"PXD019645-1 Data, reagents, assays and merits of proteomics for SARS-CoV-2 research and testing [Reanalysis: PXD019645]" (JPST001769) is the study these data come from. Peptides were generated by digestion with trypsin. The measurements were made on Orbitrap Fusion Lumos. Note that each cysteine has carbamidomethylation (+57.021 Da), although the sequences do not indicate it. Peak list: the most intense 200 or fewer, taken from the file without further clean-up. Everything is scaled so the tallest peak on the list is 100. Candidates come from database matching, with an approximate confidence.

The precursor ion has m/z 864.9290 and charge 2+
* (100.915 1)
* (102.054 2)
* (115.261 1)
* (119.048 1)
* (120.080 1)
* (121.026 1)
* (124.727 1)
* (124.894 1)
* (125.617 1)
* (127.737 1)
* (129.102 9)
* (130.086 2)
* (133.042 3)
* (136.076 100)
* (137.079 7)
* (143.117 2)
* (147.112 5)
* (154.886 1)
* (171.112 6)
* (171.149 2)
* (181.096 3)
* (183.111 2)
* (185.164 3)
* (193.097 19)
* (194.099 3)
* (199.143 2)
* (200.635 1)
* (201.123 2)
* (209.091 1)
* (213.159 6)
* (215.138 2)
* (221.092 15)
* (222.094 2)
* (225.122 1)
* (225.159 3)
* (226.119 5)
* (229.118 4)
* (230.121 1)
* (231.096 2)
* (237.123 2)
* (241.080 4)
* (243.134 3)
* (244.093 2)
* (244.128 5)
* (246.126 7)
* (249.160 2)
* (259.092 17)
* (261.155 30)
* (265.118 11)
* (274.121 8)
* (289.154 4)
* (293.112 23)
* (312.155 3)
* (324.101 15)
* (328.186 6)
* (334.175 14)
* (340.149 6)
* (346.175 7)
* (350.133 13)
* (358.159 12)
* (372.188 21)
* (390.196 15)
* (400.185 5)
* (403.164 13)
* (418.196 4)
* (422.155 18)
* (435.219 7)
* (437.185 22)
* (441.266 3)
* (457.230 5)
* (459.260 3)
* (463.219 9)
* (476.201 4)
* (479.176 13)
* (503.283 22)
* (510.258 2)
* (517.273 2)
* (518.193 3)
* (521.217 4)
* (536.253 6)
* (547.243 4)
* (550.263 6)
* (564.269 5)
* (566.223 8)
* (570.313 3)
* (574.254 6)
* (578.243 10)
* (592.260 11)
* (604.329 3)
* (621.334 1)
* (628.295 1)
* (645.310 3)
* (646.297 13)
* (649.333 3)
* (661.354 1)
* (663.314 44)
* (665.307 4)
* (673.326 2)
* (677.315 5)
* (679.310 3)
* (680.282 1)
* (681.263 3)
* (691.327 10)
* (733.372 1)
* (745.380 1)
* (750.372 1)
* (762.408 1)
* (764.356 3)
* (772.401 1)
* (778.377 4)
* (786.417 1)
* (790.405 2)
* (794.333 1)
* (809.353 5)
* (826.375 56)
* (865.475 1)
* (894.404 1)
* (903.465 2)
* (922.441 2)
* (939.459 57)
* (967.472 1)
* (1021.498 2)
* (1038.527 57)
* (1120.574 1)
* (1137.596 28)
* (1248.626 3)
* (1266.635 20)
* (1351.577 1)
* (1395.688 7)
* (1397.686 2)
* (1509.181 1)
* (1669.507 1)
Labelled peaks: 147.112: y1, 261.155: y2, 390.196: y3, 503.283: y4, 663.314: y5, 826.375: y6, 939.459: y7, 1038.527: y8, 1137.596: y9, 1266.635: y10, 1395.688: y11, 171.112: b2, 334.175: b3, 463.219: b4, 592.260: b5, 691.327: b6, 790.405: b7, 129.102: y1-H2O, 130.086: y1-NH3, 244.128: y2-NH3, 372.188: y3-H2O, 645.310: y5-H2O, 809.353: y6-NH3, 922.441: y7-NH3, 1021.498: y8-NH3, 1120.574: y9-NH3, 1248.626: y10-H2O, 574.254: b5-H2O, 673.326: b6-H2O, 143.117: a2, 564.269: a5, 171.149: VV-CO internal, 185.164: VL-CO internal, 193.097: GY-CO internal, 199.143: VV internal, 201.123: EV-CO internal, 213.159: VL internal, 215.138: LE-CO internal, 221.092: GY internal, 225.122: LE-H2O internal, 229.118: EV internal, 231.096: EE-CO internal, 241.080: EE-H2O internal, 243.134: LE internal, 244.093: EN internal, 246.126: CL-CO internal, 259.092: EE internal, 265.118: YE-CO internal, 274.121: CL internal, 293.112: YE internal, 324.101: YC internal, 328.186: EVV internal, 340.149: EEV-H2O internal, 350.133: GYE internal, 358.159: EEV internal, 403.164: CLE internal, 422.155: YEE internal, 437.185: LYC internal, 457.230: EEVV internal, 479.176: GYEE internal, 536.253: VLYC internal, 566.223: YCLE internal, 102.054: imm(E), 133.042: imm(C(cam)), 136.076: imm(Y), 137.079: imm(Y) 13C, 194.099: GY-CO internal 13C, 222.094: GY internal 13C, 230.121: EV internal 13C
Match: LGYEEVVLYCLENK [firm]
Mods: only the fixed ones
Matched intensity: 84%
Cleavages seen: 12 of 13
Neutral mass: 1727.843 Da
Stretches of unproven order: L1-G2